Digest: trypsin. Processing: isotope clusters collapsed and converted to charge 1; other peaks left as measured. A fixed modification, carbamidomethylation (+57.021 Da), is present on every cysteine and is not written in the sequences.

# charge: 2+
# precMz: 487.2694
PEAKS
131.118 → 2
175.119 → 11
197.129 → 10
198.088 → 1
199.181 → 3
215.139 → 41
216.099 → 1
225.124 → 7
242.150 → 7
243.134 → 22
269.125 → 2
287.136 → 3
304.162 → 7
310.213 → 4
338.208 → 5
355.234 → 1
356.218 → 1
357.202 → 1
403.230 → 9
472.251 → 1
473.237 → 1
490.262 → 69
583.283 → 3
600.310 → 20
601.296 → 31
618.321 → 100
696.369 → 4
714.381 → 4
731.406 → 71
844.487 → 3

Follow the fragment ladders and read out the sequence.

The precursor ion at m/z 487.2694 carries charge 2+, so its neutral mass is 972.524 Da.

The y series goes from the C-terminus, and its starting value is water plus a proton (19.018):
y1 175.119: +156.101 = R
y2 304.162: +129.043 = E
y3 403.230: +99.068 = V
y4 490.262: +87.032 = S
y5 618.321: +128.059 = Q
y6 731.406: +113.085 = L/I
y7 844.487: +113.081 = L/I
Last y ion to whole peptide (MH+): 129.04 = E

b-ion ladder, read starting at the N-terminus, from a single proton (1.007):
b2 243.134: +242.127 = tentatively E + L/I, or K + N, order unknown
b3 356.218: +113.084 = L/I

The peptide that matches is ELIQSVER, with a calculated mass of 972.524 Da. Telling L from I takes more than these masses.

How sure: 0.99
Ion assignments: y5 at 618.32 | y6 at 731.41 | y4 at 490.26 | a2 at 215.14 | y5-NH3 at 601.30 | b2 at 243.13 | y5-H2O at 600.31 | y1 at 175.12 | y3 at 403.23 | y2 at 304.16 | b2-H2O at 225.12 | int. IQ at 242.15 | b3-H2O at 338.21 | y6-NH3 at 714.38 | y2-NH3 at 287.14 | y7 at 844.49 | y4-NH3 at 473.24 | y4-H2O at 472.25 | int. LIQ at 355.23 | y6-H2O^2 at 357.20 | b3 at 356.22 | int. QS at 216.10 | int. QS-H2O at 198.09